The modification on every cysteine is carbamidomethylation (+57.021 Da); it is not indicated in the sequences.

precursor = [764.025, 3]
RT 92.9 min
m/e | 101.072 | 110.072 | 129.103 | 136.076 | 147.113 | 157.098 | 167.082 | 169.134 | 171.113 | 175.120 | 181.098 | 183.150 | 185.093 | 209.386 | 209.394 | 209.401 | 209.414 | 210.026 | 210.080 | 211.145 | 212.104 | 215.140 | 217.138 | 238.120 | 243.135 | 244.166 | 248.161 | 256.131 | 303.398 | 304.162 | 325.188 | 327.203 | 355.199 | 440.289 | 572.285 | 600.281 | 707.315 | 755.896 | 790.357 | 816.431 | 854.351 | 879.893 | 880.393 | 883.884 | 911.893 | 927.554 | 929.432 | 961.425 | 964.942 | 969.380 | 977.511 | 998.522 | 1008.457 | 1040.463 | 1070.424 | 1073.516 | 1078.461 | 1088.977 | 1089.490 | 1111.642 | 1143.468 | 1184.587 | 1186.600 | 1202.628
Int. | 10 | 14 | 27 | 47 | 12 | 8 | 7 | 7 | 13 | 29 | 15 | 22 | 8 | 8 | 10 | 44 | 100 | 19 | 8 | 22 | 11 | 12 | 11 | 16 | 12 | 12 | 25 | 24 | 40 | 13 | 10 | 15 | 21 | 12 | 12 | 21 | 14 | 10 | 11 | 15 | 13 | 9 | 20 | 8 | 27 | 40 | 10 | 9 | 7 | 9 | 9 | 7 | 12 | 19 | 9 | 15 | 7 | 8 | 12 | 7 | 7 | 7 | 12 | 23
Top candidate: unassigned
Observed mass: 2289.053 Da

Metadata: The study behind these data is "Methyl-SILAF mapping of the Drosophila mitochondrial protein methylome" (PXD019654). Organism of origin: Drosophila melanogaster. Proteolysis: trypsin. Fragmentation by HCD.